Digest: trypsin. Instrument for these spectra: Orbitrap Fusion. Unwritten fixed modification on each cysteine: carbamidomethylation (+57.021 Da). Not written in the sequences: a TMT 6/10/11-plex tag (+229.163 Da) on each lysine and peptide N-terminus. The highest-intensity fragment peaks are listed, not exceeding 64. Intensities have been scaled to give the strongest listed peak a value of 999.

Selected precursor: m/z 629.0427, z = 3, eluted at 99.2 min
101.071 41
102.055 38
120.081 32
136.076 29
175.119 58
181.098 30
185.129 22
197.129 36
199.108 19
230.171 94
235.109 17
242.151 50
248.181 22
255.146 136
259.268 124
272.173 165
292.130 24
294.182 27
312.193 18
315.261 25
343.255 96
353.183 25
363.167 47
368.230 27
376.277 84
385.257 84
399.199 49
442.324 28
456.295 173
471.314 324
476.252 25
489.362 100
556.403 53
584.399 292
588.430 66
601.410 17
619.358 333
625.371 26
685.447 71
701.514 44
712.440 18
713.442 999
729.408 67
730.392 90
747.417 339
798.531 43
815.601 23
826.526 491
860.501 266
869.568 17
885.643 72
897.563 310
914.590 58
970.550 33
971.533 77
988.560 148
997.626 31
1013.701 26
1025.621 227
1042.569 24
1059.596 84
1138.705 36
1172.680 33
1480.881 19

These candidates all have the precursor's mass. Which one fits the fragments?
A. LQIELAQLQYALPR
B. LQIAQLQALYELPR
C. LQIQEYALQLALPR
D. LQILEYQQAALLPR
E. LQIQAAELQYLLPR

Best fit: A
b and y ion matches: 18 for A, 6 for B, 7 for C, 8 for D and 6 for E.

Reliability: secure
Peak identities:
713.442  b4
826.526  b5
747.417  y6
619.358  y5
471.314  b2
897.563  b6
584.399  b3
860.501  y7
1025.621  b7
456.295  y4
272.173  y2
988.560  y8
255.146  y2-NH3
343.255  b1
230.171  intact tag
730.392  y6-NH3
385.257  y3
1059.596  y9
971.533  y8-NH3
685.447  a4
175.119  y1
556.403  a3
242.151  internal-QI
363.167  internal-QYA
798.531  a5
101.071  immonium Q
102.055  immonium E
1138.705  b8
1172.680  y10
997.626  a7
136.076  immonium Y
368.230  y3-NH3
315.261  a1
476.252  internal-LQYA
292.130  internal-QY
1042.569  y9-NH3
185.129  internal-LA
869.568  a6
235.109  internal-YA